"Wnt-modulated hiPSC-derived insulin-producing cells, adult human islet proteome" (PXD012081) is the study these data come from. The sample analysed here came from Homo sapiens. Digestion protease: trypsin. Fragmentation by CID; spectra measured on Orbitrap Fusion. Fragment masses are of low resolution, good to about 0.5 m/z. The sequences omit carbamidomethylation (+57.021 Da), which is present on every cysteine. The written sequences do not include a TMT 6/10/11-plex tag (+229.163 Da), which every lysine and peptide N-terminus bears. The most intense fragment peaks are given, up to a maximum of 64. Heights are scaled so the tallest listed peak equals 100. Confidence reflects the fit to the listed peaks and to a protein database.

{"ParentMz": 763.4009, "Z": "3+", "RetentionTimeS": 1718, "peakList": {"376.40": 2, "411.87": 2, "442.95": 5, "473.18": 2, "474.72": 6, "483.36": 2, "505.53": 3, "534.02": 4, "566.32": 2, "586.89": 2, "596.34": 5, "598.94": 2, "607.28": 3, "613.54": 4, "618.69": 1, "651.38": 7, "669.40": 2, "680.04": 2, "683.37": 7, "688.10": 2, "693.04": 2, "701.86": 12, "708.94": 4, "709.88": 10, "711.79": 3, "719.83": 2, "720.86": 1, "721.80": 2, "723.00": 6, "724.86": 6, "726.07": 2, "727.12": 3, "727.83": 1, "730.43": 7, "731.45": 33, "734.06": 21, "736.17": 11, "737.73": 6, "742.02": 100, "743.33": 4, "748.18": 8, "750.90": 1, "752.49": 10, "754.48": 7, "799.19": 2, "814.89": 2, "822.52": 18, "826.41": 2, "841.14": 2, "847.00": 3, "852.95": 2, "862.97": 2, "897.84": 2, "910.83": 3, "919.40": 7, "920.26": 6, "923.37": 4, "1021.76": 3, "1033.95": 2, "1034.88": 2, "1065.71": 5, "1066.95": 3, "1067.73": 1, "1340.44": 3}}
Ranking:
- VKM[Oxidation]DCQETPEGYK - very high
Modified residues: oxidation on M3 | Theoretical neutral mass: 2287.1797 Da | Mass error: +0.5 ppm | Protein: Filamin-B (FLNB, O75369) | Protein's organism: Homo sapiens | Neutral mass: 2287.181 Da
Fragment matches:
- b8++, 734.06
- y5, 822.52
- b7++, 683.37
- b4++, 474.72
- y3, 596.34
- y6, 923.37
- b10++, 847.00
- y9, 1340.44